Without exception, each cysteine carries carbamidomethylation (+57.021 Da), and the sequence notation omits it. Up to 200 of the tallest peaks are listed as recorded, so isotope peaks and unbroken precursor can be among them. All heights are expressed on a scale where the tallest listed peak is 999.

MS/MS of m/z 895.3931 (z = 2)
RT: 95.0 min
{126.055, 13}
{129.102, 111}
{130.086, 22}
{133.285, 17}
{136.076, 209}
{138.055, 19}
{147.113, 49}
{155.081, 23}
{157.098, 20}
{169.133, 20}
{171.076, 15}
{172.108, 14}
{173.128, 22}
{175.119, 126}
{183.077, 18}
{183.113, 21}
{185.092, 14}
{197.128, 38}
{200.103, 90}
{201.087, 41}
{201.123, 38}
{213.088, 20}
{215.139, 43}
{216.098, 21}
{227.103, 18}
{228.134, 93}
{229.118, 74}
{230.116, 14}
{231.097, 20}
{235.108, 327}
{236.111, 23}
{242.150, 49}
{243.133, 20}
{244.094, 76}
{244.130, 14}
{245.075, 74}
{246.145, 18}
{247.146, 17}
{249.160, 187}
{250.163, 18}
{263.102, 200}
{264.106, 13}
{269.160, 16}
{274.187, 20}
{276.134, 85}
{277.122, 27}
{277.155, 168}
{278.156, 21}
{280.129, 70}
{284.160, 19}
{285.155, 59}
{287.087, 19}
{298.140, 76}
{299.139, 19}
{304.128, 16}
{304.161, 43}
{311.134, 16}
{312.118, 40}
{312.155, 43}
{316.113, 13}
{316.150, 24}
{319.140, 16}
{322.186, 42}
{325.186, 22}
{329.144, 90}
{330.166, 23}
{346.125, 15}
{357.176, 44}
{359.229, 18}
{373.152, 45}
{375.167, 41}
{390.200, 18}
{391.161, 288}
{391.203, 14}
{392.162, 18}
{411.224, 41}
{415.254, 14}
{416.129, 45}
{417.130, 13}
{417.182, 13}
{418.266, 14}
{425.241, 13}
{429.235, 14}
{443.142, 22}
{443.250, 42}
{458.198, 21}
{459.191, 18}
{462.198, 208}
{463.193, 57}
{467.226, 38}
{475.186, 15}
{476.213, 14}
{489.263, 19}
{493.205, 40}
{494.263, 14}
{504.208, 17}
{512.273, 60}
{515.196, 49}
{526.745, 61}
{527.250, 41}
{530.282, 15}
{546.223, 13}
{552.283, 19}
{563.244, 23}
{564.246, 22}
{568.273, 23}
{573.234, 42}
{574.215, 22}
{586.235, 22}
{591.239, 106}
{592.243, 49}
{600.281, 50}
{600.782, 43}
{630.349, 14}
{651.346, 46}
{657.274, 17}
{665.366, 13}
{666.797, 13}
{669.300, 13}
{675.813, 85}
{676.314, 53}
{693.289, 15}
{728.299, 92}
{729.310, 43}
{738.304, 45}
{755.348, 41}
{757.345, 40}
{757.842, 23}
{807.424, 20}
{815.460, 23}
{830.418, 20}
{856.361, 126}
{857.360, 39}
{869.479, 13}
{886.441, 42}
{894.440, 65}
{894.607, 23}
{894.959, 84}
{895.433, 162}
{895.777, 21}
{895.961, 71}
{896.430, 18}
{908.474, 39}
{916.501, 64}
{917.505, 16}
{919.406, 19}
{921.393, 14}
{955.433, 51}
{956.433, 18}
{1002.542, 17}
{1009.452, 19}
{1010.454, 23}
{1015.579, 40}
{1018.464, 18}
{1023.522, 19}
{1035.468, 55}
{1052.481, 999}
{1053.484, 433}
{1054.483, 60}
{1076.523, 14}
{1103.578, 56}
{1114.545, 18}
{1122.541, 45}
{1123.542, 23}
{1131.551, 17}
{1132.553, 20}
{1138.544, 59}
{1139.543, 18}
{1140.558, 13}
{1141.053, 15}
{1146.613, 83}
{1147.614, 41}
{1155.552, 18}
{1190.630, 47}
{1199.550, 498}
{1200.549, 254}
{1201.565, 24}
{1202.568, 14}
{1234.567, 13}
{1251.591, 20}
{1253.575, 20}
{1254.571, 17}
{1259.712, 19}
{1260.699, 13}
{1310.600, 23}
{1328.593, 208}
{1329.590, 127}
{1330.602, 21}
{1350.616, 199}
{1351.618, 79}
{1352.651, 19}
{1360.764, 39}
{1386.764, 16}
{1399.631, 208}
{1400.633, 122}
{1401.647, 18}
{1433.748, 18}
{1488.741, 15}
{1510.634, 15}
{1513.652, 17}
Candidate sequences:
1. DFQAEFPVQCTYER [0.99]
Modifications: only the fixed ones | Elemental formula: C79H112N20O26S | Precursor error: -3.4 ppm | Cleavages seen: 12 of 13 | Protein's organism: Nematostella vectensis
Fragment assignments: 136.08 Y immonium, 169.13 internal-PV-CO, 172.11 internal-QA-CO, 175.12 y1, 183.08 internal-AE-H2O, 197.13 internal-PV, 200.10 internal-QA, 201.09 internal-AE, 228.13 internal-VQ, 235.11 a2, 236.11 a2 isotope, 263.10 b2, 264.11 b2 isotope, 276.13 internal-FQ, 304.16 y2, 311.13 internal-QAE-H2O, 325.19 internal-PVQ, 329.14 internal-QAE, 373.15 b3-H2O, 391.16 b3, 392.16 b3 isotope, 462.20 b4, 467.23 y3, 476.21 internal-FQAE, 526.75 y8²⁺, 527.25 y8²⁺ isotope, 563.24 a5, 568.27 y4, 573.23 b5-H2O, 574.22 b5-NH3, 591.24 b5, 592.24 b5 isotope, 600.28 y9²⁺, 600.78 y9²⁺ isotope, 728.30 y5, 738.30 b6, 755.35 y12-H2O²⁺, 856.36 y6, 857.36 y6 isotope, 955.43 y7, 956.43 y7 isotope, 1052.48 y8, 1053.48 y8 isotope, 1054.48 y8 2nd isotope, 1199.55 y9, 1200.55 y9 isotope, 1328.59 y10, 1329.59 y10 isotope, 1330.60 y10 2nd isotope, 1399.63 y11, 1400.63 y11 isotope, 1401.65 y11 2nd isotope

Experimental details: In terms of species, the sample is from Nematostella vectensis. The sample was digested using trypsin. The instrument in this experiment was Q Exactive; ions were fragmented by HCD.